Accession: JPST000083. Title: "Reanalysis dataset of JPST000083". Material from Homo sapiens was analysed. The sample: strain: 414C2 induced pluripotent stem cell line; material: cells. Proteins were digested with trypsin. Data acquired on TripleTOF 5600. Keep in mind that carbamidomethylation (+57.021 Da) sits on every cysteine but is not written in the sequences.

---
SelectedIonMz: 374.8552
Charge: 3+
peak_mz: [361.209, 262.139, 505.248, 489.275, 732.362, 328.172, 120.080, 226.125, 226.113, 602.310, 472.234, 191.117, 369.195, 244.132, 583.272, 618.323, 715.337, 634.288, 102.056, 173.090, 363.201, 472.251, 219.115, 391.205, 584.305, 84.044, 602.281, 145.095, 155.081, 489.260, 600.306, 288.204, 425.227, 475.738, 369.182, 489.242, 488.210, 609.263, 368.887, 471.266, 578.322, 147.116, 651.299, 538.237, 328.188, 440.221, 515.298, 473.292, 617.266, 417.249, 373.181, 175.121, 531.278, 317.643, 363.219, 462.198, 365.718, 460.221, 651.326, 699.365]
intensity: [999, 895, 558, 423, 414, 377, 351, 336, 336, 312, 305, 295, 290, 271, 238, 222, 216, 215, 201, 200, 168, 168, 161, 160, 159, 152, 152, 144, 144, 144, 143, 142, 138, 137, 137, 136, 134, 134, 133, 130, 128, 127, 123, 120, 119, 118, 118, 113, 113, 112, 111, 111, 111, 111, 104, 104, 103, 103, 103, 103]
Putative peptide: ATAFNEQVDK (prob. 99%)
Elemental formula: C48H75N13O18 | Matched intensity: 56% | Backbone bonds with an ion: 8 of 9 | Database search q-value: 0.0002 | Protein match: Replication protein A 70 kDa DNA-binding subunit (RPA1, P27694) | Protein's organism: Homo sapiens | Precursor neutral mass: 1121.544 Da
Fragment annotation: imm(E) = 102.056, imm(F) = 120.080, a2 = 145.095, y1 = 147.116, b2-H2O = 155.081, b2 = 173.090, internal AF = 219.115, b3-H2O = 226.125, b3 = 244.132, y2 = 262.139, y3 = 361.209, precursor-NH3³⁺ = 369.182, b4-H2O = 373.181, b4 = 391.205, y7²⁺ = 440.221, y4-H2O = 471.266, y4-NH3 = 472.234, y8²⁺ = 475.738, b5-NH3 = 488.210, y4 = 489.260, b5 = 505.248, y5-H2O = 600.306, b6-NH3 = 617.266, y5 = 618.323, b6 = 634.288, y6-NH3 = 715.337, y6 = 732.362